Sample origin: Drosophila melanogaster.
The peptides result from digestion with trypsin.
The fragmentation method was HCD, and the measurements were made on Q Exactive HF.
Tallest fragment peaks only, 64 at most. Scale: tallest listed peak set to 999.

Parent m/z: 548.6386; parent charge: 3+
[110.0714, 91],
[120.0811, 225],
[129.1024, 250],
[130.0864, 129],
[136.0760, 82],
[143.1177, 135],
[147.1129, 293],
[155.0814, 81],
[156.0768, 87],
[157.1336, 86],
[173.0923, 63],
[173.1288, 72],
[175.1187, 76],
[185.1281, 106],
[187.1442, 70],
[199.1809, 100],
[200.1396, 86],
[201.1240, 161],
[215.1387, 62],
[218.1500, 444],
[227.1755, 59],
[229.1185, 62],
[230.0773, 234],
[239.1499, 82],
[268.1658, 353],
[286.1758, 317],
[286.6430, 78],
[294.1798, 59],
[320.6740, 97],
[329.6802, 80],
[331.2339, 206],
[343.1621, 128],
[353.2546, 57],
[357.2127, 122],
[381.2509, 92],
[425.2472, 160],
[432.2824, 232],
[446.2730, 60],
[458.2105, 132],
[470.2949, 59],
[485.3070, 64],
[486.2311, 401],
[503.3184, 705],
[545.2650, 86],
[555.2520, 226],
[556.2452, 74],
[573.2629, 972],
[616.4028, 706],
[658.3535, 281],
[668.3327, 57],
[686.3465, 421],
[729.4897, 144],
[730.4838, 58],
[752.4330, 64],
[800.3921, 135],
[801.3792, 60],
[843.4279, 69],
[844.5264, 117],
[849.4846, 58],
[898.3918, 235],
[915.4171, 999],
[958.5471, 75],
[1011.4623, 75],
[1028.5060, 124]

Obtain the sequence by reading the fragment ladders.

At charge 3+, a precursor m/z of 548.6386 gives a neutral mass of 1642.894 Da.

y series, read from the C-terminus, starting from water plus a proton (19.018):
y1 147.1129: +128.0951 = K
y2 218.1500: +71.0371 = A
y3 331.2339: +113.0839 = L/I
y4 432.2824: +101.0485 = T
y5 503.3184: +71.0360 = A
y6 616.4028: +113.0844 = L/I
y7 729.4897: +113.0869 = L/I
From the final y ion to the whole peptide (MH+): 914.41 = a gap, not read here

With a proton (1.007) as the starting point, the b ladder from the N-terminus reads:
b ion 486.2311: +485.2238 = a gap, not read here
b ion 573.2629: +87.0318 = S
b ion 686.3465: +113.0836 = L/I
b ion 800.3921: +114.0456 = N
b ion 915.4171: +115.0250 = D
b ion 1028.5060: +113.0889 = L/I

What the steps support is <485.2238>SLNDLLATLAK; they leave the rest open. Leu and Ile weigh the same, so both are written L.

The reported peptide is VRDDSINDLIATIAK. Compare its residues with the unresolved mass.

485.2238 = VRDD (calculated 485.223)
Peptide mass: 1642.889 Da (calculated).

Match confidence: high, 99%
Fragment ions:
147.1129  y1+
218.1500  y2+
331.2339  y3+
432.2824  y4+
503.3184  y5+
616.4028  y6+
729.4897  y7+
486.2311  b4+
573.2629  b5+
686.3465  b6+
800.3921  b7+
915.4171  b8+
458.2105  b8++
1028.5060  b9+
129.1024  y1-H2O+
130.0864  y1-NH3+
200.1396  y2-H2O+
201.1240  y2-NH3+
485.3070  y5-H2O+
239.1499  b2-NH3+
120.0811  b2-NH3++
555.2520  b5-H2O+
668.3327  b6-H2O+
898.3918  b8-NH3+
545.2650  a5+
658.3535  a6+
155.0814  AT-H2O internal
157.1336  IA-CO internal
173.0923  AT internal
185.1281  IA internal
187.1442  TI-CO internal
199.1809  LI-CO internal
215.1387  TI internal
227.1755  LI internal
229.1185  DL internal
230.0773  ND internal
268.1658  IAT-H2O internal
286.1758  IAT internal
343.1621  IND internal
357.2127  ATIA internal